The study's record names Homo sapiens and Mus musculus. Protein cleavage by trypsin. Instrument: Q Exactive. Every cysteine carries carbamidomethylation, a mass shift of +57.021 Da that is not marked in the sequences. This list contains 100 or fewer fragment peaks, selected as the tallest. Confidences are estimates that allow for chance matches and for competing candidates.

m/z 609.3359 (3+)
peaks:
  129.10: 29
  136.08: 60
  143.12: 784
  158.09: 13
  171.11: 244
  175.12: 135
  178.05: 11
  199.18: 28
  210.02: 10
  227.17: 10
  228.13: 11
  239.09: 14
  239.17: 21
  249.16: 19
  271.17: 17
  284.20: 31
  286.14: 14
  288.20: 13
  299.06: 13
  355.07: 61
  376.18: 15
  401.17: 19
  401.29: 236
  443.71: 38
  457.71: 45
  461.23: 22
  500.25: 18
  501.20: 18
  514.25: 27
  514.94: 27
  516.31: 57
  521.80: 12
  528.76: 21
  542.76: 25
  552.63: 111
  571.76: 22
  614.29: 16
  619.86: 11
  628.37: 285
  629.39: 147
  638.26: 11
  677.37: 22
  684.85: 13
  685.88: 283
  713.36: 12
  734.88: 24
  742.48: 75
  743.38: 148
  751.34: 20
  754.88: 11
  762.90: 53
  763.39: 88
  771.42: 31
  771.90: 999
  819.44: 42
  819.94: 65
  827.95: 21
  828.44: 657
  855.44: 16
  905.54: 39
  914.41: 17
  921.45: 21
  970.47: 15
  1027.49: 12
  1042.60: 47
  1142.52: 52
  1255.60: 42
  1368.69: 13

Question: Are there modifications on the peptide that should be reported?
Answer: Yes: deamidation on N5.

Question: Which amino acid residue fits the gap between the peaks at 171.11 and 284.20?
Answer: The spacing comes out at 113.09. That corresponds to leucine or isoleucine (L/I), residue mass 113.08.

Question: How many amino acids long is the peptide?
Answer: It contains 16 residues.

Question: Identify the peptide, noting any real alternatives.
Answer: GIIGN[Deamidated]DGRHYILDLLR 0.99

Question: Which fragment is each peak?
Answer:
Imm-Y	136.08
a_2	143.12
y_1-NH3	158.09
b_2	171.11
y_1	175.12
int. II-CO	199.18
int. II	227.17
y_2-NH3	271.17
b_3	284.20
int. IGN[Deamidated]	286.14
y_2	288.20
y_3	401.29
b_9++	461.23
int. GRHY	514.25
y_13+++	514.94
y_4	516.31
y_8++	521.80
b_10++	542.76
y_14+++	552.63
y_10++	628.37
y_5	629.39
y_11-NH3++	677.37
y_11++	685.88
b_13++	713.36
y_12-NH3++	734.88
y_6	742.48
y_12++	743.38
y_13-H2O++	762.90
y_13-NH3++	763.39
y_13++	771.90
y_14-H2O++	819.44
y_14-NH3++	819.94
y_14++	828.44
y_7	905.54
b_9	921.45
y_8	1042.60